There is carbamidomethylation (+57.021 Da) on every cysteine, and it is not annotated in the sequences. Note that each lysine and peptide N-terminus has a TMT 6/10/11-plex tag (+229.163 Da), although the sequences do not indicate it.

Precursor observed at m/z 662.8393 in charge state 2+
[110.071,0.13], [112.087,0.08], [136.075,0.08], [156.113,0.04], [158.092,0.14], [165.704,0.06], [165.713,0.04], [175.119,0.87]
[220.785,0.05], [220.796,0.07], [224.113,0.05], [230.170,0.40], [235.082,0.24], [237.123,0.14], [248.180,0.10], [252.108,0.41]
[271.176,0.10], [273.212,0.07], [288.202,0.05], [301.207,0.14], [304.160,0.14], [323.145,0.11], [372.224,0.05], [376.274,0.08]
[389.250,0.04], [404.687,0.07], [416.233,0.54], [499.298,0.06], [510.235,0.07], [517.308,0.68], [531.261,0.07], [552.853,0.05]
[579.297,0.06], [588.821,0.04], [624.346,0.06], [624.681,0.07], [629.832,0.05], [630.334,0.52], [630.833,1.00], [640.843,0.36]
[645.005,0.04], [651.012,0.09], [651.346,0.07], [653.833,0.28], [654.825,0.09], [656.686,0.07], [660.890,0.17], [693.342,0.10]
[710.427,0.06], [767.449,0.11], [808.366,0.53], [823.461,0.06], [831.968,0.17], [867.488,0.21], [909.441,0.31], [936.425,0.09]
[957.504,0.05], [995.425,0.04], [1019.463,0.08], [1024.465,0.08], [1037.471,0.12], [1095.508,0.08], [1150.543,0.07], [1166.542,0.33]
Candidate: ADYNDQTLR
Assignment confidence: 0.99
Molecular formula: C53[13C]4H90N15[15N]O20; Cleavages seen: 8 of 8; Observed mass: 1323.664 Da
Fragment assignments: imm(R-NH3) (112.087), imm(Y) (136.075), y1-NH3 (158.092), y1 (175.119), intact tag (230.170), y2-NH3 (271.176), a1 (273.212), y2 (288.202), b1 (301.207), y3-NH3 (372.224), y3 (389.250), b2 (416.233), y4-H2O (499.298), y4 (517.308), b3 (579.297), parent-H2O 2+ (653.833), b4 (693.342), b5 (808.366), y7 (909.441), b6 (936.425), b7-H2O (1019.463), y8 (1024.465), b7 (1037.471)

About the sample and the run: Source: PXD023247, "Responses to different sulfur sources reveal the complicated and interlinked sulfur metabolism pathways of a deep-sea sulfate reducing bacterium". The sample analysed here came from Oceanidesulfovibrio marinus. Experimental condition: run type: fraction series; strain: CS1; material: cells. For digestion, trypsin was used. The mass spectrometer used was Q Exactive Plus, with HCD as the fragmentation method.